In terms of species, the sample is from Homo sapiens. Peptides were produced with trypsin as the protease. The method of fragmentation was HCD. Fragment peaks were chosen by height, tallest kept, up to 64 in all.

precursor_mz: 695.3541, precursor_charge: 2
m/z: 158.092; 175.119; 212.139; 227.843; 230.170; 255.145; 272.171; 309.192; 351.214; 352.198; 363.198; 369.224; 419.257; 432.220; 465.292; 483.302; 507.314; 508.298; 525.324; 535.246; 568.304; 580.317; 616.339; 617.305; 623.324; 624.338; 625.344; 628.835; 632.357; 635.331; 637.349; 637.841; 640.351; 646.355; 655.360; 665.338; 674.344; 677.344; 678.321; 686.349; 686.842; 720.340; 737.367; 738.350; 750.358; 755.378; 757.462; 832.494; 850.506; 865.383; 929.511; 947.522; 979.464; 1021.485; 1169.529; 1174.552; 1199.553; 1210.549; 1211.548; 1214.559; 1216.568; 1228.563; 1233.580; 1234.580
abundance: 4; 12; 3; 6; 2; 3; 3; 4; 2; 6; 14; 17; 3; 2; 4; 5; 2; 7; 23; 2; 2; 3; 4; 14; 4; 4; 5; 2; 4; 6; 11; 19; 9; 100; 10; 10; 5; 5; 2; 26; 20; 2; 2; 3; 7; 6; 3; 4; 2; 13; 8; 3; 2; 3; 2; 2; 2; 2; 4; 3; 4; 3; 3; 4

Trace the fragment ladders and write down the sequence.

Precursor record: m/z 695.3541 | charge 2+ | neutral mass 1388.694 Da.

The y-ion series, read from the C-terminus, with a start of 19.018 (water plus a proton):
y1 175.119: +156.101 = R
y2 272.171: +97.052 = P
y3 369.224: +97.053 = P
y4 525.324: +156.100 = R
y5 640.351: +115.027 = D
y6 755.378: +115.027 = D
Taking the last y ion from MH+ leaves 634.32 = a gap, left open

Reading from the N-terminal end, the b series starts at a proton (1.007):
b1 419.257: +418.250 = N with the terminal +304.21
b3 635.331: +216.074 = possibly D + T, or E + S
b4 750.358: +115.027 = D
b5 865.383: +115.025 = D
b6 1021.485: +156.102 = R
End of the b ladder to MH+ - H2O: 350.21 = a gap, left open

Combined: [TMTpro]-N[216.074 Da]DDRPPR. These steps give only the mass of each gap.

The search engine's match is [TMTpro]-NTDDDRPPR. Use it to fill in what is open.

- TD: calculated 216.075, observed 216.074
The whole peptide comes to 1388.697 Da, against 1388.694 measured.

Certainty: confident
Labelled peaks:
| m/z | ion |
|---|---|
| 158.092 | y1-NH3 |
| 175.119 | y1 |
| 255.145 | y2-NH3 |
| 272.171 | y2 |
| 351.214 | y3-H2O |
| 352.198 | y3-NH3 |
| 369.224 | y3 |
| 419.257 | b1 |
| 507.314 | y4-H2O |
| 508.298 | y4-NH3 |
| 525.324 | y4 |
| 623.324 | y5-NH3 |
| 635.331 | b3 |
| 640.351 | y5 |
| 686.349 | parent-H2O²⁺ |
| 686.842 | parent-NH3²⁺ |
| 737.367 | y6-H2O |
| 738.350 | y6-NH3 |
| 750.358 | b4 |
| 755.378 | y6 |
| 865.383 | b5 |
| 1021.485 | b6 |